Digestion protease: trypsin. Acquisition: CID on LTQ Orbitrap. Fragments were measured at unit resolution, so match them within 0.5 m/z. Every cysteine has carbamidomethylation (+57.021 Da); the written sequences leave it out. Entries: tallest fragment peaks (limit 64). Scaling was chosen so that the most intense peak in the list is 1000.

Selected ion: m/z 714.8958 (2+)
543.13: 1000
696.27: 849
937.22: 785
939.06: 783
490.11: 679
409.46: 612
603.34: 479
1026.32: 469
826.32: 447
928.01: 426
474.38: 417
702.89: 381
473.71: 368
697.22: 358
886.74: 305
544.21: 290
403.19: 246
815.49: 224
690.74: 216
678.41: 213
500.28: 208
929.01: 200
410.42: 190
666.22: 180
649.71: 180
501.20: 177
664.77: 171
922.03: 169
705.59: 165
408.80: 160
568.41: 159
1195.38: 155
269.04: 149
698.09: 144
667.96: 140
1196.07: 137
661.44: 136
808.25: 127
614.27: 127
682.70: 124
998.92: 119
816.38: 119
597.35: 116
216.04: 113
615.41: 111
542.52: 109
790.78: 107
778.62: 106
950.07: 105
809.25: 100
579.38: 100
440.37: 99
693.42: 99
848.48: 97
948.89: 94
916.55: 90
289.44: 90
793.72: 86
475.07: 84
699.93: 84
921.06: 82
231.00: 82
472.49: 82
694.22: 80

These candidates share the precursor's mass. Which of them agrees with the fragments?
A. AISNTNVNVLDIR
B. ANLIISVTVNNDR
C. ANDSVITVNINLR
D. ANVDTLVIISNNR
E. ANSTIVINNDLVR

ANVDTLVIISNNR, option D.

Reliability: high
Annotated peaks: 696.27: b(7)-17, 490.11: y(4), 603.34: y(5), 1026.32: b(10), 826.32: b(8), 697.22: b(7)-17 13C, 403.19: y(3), 815.49: y(7), 808.25: b(8)-18, 614.27: b(6), 816.38: y(7) 13C